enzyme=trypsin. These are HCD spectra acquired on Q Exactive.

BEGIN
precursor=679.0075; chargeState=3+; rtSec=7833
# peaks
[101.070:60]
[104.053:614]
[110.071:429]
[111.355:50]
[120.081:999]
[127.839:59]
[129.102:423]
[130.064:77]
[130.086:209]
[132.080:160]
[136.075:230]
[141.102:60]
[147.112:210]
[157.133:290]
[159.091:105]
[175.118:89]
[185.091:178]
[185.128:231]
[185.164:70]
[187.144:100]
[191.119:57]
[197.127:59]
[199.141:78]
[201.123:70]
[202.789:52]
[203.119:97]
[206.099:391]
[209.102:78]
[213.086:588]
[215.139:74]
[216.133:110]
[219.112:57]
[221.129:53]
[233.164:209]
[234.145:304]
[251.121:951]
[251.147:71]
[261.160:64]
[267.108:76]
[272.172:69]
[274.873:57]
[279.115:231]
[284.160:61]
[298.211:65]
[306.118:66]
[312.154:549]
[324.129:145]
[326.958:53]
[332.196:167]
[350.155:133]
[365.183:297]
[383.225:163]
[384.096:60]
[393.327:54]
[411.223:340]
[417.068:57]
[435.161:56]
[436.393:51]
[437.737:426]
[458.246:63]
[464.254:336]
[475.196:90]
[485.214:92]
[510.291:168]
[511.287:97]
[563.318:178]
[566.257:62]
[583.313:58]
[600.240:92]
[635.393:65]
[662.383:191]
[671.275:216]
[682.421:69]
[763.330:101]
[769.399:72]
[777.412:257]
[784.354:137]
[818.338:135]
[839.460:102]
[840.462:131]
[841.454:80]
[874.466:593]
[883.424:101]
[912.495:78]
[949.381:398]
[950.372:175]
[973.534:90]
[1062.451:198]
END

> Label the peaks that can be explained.
147.11 -> y1, 234.15 -> y2, 365.18 -> y3, 464.25 -> y4, 563.32 -> y5, 662.38 -> y6, 777.41 -> y7, 874.47 -> y8, 437.74 -> y8 2+, 973.53 -> y9, 279.12 -> b2, 350.16 -> b3, 763.33 -> b6, 949.38 -> b8, 475.20 -> b8 2+, 1062.45 -> b9, 129.10 -> y1-H2O, 130.09 -> y1-NH3, 216.13 -> y2-H2O, 251.12 -> a2, 185.09 -> int. PD-CO, 191.12 -> int. FA-CO, 197.13 -> int. VP, 199.14 -> int. VV, 209.10 -> int. HA, 213.09 -> int. PD, 219.11 -> int. FA, 267.11 -> int. EH, 298.21 -> int. VVV, 312.15 -> int. VPD, 324.13 -> int. HAD, 411.22 -> int. VPDV, 485.21 -> int. AFEH, 510.29 -> int. PDVVV, 104.05 -> imm. M, 110.07 -> imm. H, 120.08 -> imm. F

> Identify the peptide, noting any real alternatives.
- MFAFEHADIVPDVVVMSK, probability 99%

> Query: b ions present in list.
b2, b3, b6, b8 and b9.

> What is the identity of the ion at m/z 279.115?
At m/z 279.115: b2, corresponding to the first 2 residues (MF), charge 1+.

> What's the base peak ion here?
The peak at m/z 120.081 is imm. F: the immonium ion of phenylalanine.

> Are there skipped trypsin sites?
Zero.